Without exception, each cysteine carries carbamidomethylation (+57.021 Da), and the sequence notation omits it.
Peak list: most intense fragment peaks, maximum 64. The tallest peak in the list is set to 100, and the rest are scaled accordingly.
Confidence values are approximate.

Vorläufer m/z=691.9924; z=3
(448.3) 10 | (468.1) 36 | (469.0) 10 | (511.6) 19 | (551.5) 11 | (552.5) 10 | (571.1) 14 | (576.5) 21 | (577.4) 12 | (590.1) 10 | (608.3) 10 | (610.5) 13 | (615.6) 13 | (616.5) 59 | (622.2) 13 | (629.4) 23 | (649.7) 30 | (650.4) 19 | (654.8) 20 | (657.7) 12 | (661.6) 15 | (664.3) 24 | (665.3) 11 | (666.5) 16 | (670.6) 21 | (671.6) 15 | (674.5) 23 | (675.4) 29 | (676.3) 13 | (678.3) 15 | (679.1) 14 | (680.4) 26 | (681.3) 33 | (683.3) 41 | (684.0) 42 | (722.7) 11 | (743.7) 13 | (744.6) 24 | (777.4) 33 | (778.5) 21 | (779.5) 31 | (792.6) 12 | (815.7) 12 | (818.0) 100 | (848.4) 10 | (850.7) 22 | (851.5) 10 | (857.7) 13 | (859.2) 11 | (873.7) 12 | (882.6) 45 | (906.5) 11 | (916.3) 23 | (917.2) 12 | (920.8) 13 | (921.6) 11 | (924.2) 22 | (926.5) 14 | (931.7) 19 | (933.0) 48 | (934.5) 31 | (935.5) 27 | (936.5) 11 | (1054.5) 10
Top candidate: SFQEWVEFSPYEIGMPK (90%)
Mods: none
Elemental formula: C98H136N20O28S
Calculated monoisotopic mass: 2072.9554 Da
Backbone bonds with an ion: 8 of 16
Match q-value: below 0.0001
Precursor neutral mass: 2072.955 Da
Peak labels:
(448.3) 10 (n/a) | (468.1) 36 (y8++) | (469.0) 10 (n/a) | (511.6) 19 (y9++) | (551.5) 11 (n/a) | (552.5) 10 (n/a) | (571.1) 14 (b9++) | (576.5) 21 (n/a) | (577.4) 12 (n/a) | (590.1) 10 (n/a) | (608.3) 10 (n/a) | (610.5) 13 (n/a) | (615.6) 13 (n/a) | (616.5) 59 (n/a) | (622.2) 13 (n/a) | (629.4) 23 (n/a) | (649.7) 30 (y11++) | (650.4) 19 (n/a) | (654.8) 20 (n/a) | (657.7) 12 (n/a) | (661.6) 15 (n/a) | (664.3) 24 (n/a) | (665.3) 11 (n/a) | (666.5) 16 (n/a) | (670.6) 21 (n/a) | (671.6) 15 (n/a) | (674.5) 23 (y6) | (675.4) 29 (n/a) | (676.3) 13 (n/a) | (678.3) 15 (b5) | (679.1) 14 (n/a) | (680.4) 26 (n/a) | (681.3) 33 (n/a) | (683.3) 41 (n/a) | (684.0) 42 (n/a) | (722.7) 11 (n/a) | (743.7) 13 (n/a) | (744.6) 24 (n/a) | (777.4) 33 (b6) | (778.5) 21 (b6 13C) | (779.5) 31 (n/a) | (792.6) 12 (n/a) | (815.7) 12 (n/a) | (818.0) 100 (n/a) | (848.4) 10 (n/a) | (850.7) 22 (b14++) | (851.5) 10 (n/a) | (857.7) 13 (n/a) | (859.2) 11 (n/a) | (873.7) 12 (n/a) | (882.6) 45 (n/a) | (906.5) 11 (b7) | (916.3) 23 (n/a) | (917.2) 12 (n/a) | (920.8) 13 (y15++) | (921.6) 11 (n/a) | (924.2) 22 (n/a) | (926.5) 14 (n/a) | (931.7) 19 (n/a) | (933.0) 48 (n/a) | (934.5) 31 (y8) | (935.5) 27 (n/a) | (936.5) 11 (n/a) | (1054.5) 10 (n/a)

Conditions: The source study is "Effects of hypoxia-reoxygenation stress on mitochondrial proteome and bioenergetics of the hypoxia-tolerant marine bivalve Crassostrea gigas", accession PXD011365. The sample comes from Magallana gigas. Sample details: material: gill mitochondria; extract: phosphoprotein-enriched mitochondrial proteins. Digestion was done with trypsin. Fragment tolerance: 0.5 m/z.